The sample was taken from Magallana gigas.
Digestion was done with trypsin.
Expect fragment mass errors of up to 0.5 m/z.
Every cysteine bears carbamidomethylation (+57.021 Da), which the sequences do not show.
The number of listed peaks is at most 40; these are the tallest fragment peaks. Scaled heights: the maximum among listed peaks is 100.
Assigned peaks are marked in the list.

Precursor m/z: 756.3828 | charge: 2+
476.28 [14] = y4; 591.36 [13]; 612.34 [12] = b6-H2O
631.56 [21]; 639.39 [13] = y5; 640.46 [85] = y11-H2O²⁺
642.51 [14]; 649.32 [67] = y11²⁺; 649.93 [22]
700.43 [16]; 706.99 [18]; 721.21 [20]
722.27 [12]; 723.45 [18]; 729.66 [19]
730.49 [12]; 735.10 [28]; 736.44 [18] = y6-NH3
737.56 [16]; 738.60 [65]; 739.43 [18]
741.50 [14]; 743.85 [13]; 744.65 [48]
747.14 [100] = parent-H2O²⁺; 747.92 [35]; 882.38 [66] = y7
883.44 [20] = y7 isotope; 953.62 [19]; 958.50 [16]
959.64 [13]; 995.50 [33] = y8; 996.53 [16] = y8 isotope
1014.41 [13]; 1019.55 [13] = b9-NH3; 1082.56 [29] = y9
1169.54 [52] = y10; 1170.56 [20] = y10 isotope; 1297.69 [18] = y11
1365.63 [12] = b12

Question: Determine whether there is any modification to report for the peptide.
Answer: No, there is none to report.

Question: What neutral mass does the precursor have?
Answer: 1510.751 Da, obtained as 2 × (m/z − 1.00728).

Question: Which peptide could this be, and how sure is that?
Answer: {"TLQSSLENYTDLK": 0.99}

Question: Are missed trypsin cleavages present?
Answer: Count: 0.

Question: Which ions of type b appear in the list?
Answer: b12.